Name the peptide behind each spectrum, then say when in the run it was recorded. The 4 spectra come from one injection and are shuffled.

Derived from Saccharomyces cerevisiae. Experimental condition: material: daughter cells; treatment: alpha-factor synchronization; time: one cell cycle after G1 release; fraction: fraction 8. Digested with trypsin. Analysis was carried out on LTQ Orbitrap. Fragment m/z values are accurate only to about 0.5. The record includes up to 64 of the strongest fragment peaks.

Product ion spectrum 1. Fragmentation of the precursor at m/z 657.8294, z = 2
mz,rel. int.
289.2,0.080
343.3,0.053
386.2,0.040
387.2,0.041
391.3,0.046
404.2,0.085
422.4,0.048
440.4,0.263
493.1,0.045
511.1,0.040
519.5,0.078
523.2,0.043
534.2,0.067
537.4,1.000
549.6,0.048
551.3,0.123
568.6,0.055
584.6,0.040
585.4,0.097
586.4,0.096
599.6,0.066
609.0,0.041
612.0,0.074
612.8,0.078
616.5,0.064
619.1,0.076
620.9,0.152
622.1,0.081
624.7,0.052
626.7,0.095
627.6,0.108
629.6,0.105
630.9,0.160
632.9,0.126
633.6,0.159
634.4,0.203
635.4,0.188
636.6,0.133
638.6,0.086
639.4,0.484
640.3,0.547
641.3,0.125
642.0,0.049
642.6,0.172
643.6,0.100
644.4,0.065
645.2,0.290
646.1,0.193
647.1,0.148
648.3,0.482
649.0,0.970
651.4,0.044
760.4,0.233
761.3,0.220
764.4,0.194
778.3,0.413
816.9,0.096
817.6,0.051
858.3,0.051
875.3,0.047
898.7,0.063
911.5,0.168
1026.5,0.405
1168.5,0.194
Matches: {"C(cam)QDFINPPPVK": "near certain, 99%"}
Matched peaks: 343.3 y3 +PVK, 440.4 y4 +P, 537.4 y5 +P, 651.4 y6 +N, 764.4 y7 +I, 911.5 y8 +F, 1026.5 y9 +D, 289.2 b2 +C(cam)Q, 404.2 b3 +D, 551.3 b4 +F, 778.3 b6 +IN, 875.3 b7 +P, 1168.5 b10 +PPV, 386.2 b3-H2O, 387.2 b3-NH3, 534.2 b4-NH3, 858.3 b7-NH3, 523.2 a4, 649.0 prec-H2O^2
Retention time: 60.9 min

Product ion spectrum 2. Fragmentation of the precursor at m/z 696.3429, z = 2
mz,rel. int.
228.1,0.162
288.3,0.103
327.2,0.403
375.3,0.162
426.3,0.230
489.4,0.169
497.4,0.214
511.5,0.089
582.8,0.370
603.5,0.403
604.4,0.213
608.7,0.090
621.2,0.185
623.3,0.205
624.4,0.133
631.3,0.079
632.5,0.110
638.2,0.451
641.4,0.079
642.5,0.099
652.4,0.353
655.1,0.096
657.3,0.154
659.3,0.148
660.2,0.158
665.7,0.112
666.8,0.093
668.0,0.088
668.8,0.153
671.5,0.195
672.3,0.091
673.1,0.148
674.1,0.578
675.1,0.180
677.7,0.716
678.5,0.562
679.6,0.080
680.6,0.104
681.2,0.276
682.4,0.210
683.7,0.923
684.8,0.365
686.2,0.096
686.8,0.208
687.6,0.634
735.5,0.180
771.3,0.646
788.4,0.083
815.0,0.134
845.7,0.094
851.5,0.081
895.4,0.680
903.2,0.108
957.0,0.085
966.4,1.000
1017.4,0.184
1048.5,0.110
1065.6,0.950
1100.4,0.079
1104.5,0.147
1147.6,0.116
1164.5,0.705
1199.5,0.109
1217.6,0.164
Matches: {"NIVVAC(cam)MDNSIR": "near certain, 99%"}
Matched peaks: 288.3 y2 +IR, 375.3 y3 +S, 489.4 y4 +N, 604.4 y5 +D, 735.5 y6 +M, 895.4 y7 +C(cam), 966.4 y8 +A, 1065.6 y9 +V, 1164.5 y10 +V, 582.8 y10^2, 228.1 b2 +NI, 327.2 b3 +V, 426.3 b4 +V, 497.4 b5 +A, 657.3 b6 +C(cam), 788.4 b7 +M, 1017.4 b9 +DN, 1104.5 b10 +S, 1217.6 b11 +I, 1048.5 y9-NH3, 1147.6 y10-NH3, 771.3 b7-NH3, 1199.5 b11-H2O, 687.6 prec-H2O^2
Retention time: 66.7 min

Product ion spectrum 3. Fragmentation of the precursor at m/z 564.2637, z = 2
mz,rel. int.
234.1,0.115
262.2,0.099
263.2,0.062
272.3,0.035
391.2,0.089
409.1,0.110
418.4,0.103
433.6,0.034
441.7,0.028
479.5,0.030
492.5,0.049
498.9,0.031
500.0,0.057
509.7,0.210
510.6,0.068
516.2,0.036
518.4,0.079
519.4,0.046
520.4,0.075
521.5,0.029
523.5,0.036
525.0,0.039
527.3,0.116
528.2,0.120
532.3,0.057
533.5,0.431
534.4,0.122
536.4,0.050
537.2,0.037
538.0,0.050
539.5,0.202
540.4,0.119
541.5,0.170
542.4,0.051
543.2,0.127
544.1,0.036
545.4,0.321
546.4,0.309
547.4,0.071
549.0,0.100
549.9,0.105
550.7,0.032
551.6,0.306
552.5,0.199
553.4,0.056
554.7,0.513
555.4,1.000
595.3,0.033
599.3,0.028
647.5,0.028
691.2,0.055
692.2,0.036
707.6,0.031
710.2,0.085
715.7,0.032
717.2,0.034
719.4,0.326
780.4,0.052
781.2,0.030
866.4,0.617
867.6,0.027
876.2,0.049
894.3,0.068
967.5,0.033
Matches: {"C(cam)TFWDAISK": "near certain, 99%"}
Matched peaks: 418.4 y4, 533.5 y5 +D, 719.4 y6 +W, 866.4 y7 +F, 967.5 y8 +T, 262.2 b2 +C(cam)T, 409.1 b3 +F, 595.3 b4 +W, 710.2 b5 +D, 894.3 b7 +AI, 516.2 y5-NH3, 391.2 b3-H2O, 234.1 y2 or a2, 555.4 prec-H2O^2, 534.4 y5 iso1, 867.6 y7 iso1
Retention time: 80.8 min

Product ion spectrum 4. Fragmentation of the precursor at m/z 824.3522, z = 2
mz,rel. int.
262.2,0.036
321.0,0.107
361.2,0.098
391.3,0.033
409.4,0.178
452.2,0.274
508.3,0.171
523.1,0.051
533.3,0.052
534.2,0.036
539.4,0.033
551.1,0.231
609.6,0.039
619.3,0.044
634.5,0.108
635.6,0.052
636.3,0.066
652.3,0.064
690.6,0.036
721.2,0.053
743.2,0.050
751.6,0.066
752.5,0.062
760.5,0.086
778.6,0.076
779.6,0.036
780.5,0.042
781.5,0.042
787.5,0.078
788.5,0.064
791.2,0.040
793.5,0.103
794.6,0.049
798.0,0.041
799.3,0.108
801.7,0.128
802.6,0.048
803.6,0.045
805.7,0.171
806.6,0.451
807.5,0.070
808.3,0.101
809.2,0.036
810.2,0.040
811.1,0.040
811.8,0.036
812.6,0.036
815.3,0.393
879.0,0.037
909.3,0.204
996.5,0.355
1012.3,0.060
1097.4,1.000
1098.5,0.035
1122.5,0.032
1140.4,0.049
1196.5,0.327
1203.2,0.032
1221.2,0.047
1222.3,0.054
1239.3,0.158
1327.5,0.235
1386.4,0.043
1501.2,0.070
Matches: {"C(cam)C(cam)MVTSSWQVFDK": "near certain, 99%"}
Matched peaks: 262.2 y2 +DK, 409.4 y3 +F, 508.3 y4 +V, 636.3 y5 +Q, 909.3 y7 +SW, 996.5 y8 +S, 1097.4 y9 +T, 1196.5 y10 +V, 1327.5 y11 +M, 321.0 b2 +C(cam)C(cam), 452.2 b3 +M, 551.1 b4 +V, 652.3 b5 +T, 1012.3 b8 +SSW, 1140.4 b9 +Q, 1239.3 b10 +V, 1386.4 b11 +F, 619.3 y5-NH3, 721.2 b6-H2O, 808.3 b7-H2O, 1122.5 b9-H2O, 1222.3 b10-NH3, 523.1 a4, 815.3 prec-H2O^2, 809.2 b7-H2O iso1, 1098.5 y9 iso1
Retention time: 81.6 min